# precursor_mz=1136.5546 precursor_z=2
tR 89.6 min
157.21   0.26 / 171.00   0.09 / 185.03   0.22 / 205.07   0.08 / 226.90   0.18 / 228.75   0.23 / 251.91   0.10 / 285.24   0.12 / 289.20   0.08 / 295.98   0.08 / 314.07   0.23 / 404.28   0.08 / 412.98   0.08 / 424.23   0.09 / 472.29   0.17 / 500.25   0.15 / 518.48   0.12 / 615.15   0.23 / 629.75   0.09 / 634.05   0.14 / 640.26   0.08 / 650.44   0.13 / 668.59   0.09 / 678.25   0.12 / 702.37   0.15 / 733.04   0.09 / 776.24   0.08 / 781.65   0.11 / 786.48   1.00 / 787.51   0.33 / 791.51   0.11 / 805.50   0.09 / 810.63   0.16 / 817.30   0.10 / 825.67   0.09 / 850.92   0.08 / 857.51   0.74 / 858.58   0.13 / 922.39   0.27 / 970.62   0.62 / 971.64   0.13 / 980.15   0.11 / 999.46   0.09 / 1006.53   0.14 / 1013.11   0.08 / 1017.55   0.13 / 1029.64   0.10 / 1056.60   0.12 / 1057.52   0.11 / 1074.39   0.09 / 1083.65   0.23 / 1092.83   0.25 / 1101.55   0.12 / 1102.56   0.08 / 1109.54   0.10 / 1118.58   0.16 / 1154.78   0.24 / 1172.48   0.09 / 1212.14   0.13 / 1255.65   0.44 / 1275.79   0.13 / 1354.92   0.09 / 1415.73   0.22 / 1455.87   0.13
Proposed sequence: SPEWN(+0.98)SDTVTAILAPEGVDAAK [very strong]
Molecular formula: C99H154N24O37
Explained intensity: 64%
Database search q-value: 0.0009
Residues the ladder does not order: S1-P2, P15-V18, A20-K22
Peak assignments: 157.21 is a2, 185.03 is b2, 289.20 is y3, 295.98 is b3-H2O, 314.07 is b3, 404.28 is y4, 472.29 is a4, 500.25 is b4, 615.15 is b5, 678.25 is y14++, 702.37 is b6, 786.48 is y8, 787.51 is y8 isotope, 817.30 is b7, 857.51 is y9, 858.58 is y9 isotope, 970.62 is y10, 971.64 is y10 isotope, 980.15 is y19++, 999.46 is b9-H2O, 1017.55 is b9, 1083.65 is y11, 1101.55 is b10-NH3, 1102.56 is b10-NH3 isotope, 1118.58 is b10, 1154.78 is y12, 1172.48 is b11-NH3, 1255.65 is y13, 1354.92 is y14, 1415.73 is b13, 1455.87 is y15

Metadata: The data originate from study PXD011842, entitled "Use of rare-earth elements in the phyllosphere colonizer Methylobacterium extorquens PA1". Taxon: Methylorubrum extorquens PA1. Sample conditions: strain: PA1; material: bacterial cells. Digestion: trypsin. Spectra from Orbitrap Fusion, fragmentation method HCD. Fragment masses are of low resolution, good to about 0.5 m/z.